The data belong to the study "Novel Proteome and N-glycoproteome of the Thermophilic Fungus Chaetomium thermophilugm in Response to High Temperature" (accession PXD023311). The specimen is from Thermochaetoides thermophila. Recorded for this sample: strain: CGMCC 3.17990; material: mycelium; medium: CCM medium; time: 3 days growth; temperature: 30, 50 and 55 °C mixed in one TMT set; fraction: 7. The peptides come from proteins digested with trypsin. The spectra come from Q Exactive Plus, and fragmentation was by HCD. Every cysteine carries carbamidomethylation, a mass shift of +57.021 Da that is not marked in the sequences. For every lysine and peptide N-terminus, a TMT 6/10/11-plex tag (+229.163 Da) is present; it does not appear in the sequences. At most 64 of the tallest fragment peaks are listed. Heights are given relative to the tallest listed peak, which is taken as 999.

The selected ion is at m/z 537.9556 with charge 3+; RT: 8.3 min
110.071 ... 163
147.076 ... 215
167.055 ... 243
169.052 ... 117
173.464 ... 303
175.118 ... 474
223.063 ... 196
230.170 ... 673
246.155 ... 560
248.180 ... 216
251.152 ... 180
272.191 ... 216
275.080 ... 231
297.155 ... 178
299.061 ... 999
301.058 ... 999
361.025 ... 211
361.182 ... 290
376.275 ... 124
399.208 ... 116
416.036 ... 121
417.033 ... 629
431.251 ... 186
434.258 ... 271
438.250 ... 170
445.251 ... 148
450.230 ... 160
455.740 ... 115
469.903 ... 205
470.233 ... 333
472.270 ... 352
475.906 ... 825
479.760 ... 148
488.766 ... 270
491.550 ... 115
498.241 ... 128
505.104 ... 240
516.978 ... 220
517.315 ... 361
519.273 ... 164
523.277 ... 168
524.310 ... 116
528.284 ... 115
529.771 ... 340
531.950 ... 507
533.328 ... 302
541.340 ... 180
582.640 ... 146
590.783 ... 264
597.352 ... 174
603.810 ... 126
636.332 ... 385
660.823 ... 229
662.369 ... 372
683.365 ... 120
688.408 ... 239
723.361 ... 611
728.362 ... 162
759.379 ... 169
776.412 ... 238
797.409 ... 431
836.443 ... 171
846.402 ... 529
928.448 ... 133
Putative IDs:
  RDSSTLSVSSTSR (0.99)
PTMs: only the fixed ones; Formula: C61[13C]4H115N20[15N]O26; Calculated mass: 1610.8427 Da; Precursor mass error: +1.4 ppm; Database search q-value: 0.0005; Protein match: Repressor of RNA polymerase III transcription MAF1 (CTHT_0050980, G0SD95); Residues whose order the peaks leave open: R1-D2, S3-T5, V8-S9, S10-S12
Explained peaks: 175.118 [y1] | 230.170 [whole tag] | 251.152 [b2^2] | 445.251 [b6^2] | 450.230 [y4] | 479.760 [b7-18^2] | 488.766 [b7^2] | 531.950 [precursor-18^3] | 636.332 [y6] | 723.361 [y7] | 759.379 [b5-17] | 776.412 [b5] | 836.443 [y8]